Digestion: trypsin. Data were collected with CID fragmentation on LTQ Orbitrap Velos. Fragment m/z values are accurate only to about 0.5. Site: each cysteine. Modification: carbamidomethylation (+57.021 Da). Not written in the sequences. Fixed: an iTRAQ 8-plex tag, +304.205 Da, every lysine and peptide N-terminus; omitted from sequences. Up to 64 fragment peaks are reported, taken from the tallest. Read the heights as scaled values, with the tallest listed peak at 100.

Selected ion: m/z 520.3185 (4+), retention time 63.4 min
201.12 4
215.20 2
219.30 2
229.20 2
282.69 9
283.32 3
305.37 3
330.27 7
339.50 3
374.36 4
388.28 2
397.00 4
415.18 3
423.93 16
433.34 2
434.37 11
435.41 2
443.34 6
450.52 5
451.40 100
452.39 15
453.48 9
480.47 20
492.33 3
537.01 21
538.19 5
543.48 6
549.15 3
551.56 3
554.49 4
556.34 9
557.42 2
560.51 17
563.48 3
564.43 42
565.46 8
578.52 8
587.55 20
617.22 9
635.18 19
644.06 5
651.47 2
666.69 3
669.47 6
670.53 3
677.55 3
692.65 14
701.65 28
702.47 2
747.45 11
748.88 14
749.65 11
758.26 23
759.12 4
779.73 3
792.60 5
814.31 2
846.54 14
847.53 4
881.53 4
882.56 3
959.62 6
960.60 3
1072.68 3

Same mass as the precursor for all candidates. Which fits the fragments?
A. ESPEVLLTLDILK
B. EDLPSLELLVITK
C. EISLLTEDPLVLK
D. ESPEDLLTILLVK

Which one? A, ESPEVLLTLDILK. The matched b and y ions number 17 for A, 8 for B, 6 for C and 5 for D.

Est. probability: 99%
Identified fragments:
451.40	y1
564.43	y2
701.65	b10^2
758.26	b11^2
537.01	b7^2
480.47	b6^2
587.55	b8^2
635.18	b9-H2O^2
560.51	y7^2
423.93	b5^2
452.39	y1 13C
692.65	b10-H2O^2
846.54	b5
434.37	b1
747.45	b4
282.69	y2^2
617.22	y8^2
565.46	y2 13C
959.62	b6
792.60	y4
644.06	b9^2
847.53	b5 13C
666.69	y9^2
960.60	b6 13C
677.55	y3
779.73	y11^2
1072.68	b7
435.41	b1 13C
433.34	y1-H2O